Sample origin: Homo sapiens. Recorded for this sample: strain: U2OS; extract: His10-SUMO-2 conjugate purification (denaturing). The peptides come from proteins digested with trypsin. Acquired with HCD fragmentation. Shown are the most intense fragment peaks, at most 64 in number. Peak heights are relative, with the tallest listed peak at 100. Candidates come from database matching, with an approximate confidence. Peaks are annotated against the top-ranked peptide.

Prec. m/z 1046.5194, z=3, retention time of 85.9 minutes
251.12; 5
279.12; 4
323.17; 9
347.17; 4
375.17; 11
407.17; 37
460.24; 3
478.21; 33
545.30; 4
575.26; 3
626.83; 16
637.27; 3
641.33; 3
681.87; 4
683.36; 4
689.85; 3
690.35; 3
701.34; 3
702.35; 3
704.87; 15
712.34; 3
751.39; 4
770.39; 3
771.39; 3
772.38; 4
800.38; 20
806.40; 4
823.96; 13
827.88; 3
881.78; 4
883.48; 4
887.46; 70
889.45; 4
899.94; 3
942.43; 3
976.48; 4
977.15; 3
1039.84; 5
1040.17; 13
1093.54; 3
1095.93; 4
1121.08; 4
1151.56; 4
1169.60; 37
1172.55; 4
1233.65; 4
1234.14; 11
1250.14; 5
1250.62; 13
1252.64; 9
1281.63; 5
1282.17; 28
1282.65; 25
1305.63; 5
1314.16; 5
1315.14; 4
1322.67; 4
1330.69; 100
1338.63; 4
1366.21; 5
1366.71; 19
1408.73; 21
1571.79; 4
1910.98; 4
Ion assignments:
- 251.12: a2
- 279.12: b2
- 323.17: internal APPG
- 347.17: internal FQA
- 375.17: internal YPGG
- 407.17: b3
- 478.21: b4
- 575.26: b5
- 683.36: y7
- 704.87: y16^2
- 770.39: y8
- 772.38: a8
- 800.38: b8
- 883.48: y9
- 976.48: b10-H2O
- 1121.08: y23^2
- 1169.60: y24^2
- 1233.65: y26^2
- 1282.17: y27^2
- 1330.69: y28^2
- 1366.21: y29^2
- 1408.73: y16
- 1571.79: y17
Proposed peptide: MFQAPPGAPPPHPQLYPGGTGGVLSGPPMGPK
Posterior probability: 90%
Mods: none; Formula: C144H217N37O38S2; Calculated monoisotopic mass: 3136.5627 Da; Mass error: -8.4 ppm; Backbone bonds with an ion: 12 of 31; Protein: Atrophin-1 (ATN1, P54259); Measured neutral mass: 3136.536 Da; Residues the ladder does not order: M1-F2, G7-A8, P10-L15, P17-V23, G26-K32